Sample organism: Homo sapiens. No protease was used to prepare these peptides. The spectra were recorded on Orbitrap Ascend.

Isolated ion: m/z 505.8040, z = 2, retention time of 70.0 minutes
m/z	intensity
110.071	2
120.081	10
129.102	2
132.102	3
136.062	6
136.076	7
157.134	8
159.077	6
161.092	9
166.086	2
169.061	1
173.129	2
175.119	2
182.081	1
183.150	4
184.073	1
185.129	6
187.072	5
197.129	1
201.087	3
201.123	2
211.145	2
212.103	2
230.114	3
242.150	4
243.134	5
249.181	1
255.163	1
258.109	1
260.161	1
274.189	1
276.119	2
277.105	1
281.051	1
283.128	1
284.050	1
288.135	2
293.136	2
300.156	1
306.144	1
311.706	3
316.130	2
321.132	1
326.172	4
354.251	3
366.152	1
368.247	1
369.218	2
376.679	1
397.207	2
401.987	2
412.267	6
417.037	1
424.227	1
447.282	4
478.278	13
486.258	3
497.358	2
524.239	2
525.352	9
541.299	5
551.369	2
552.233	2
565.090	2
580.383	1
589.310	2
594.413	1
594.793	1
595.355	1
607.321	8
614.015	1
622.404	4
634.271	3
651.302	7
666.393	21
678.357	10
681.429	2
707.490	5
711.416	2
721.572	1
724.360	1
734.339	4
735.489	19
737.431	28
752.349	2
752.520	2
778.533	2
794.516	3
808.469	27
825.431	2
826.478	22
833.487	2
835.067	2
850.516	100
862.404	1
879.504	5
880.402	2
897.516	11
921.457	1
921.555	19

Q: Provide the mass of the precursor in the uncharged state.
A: Multiplying (m/z − 1.00728) by 2 gives a neutral mass of 1009.593 Da.

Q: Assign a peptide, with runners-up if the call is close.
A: LAARLPLDAA (99%)

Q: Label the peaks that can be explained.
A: [(161.092, "y2"), (276.119, "y3"), (486.258, "y5"), (826.478, "y8"), (897.516, "y9"), (185.129, "b2"), (412.267, "b4"), (525.352, "b5"), (622.404, "b6"), (311.706, "b6^2"), (735.489, "b7"), (368.247, "b7^2"), (850.516, "b8"), (921.555, "b9"), (258.109, "y3-18"), (737.431, "y7-18"), (369.218, "y7-18^2"), (808.469, "y8-18"), (879.504, "y9-18"), (833.487, "b8-17"), (157.134, "a2"), (497.358, "a5"), (594.413, "a6"), (707.490, "a7"), (159.077, "int. DA-28"), (183.150, "int. LP-28"), (187.072, "int. DA"), (211.145, "int. LP"), (300.156, "int. LDA"), (326.172, "int. PLD"), (397.207, "int. PLDA")]
Likely co-fragmented peptide: GHNGWVTQI/2 at m/z 506.26, with y1 132.102, y2 260.161, b4 366.152, b5 552.233, b6 651.302, b7 752.349, b8 880.402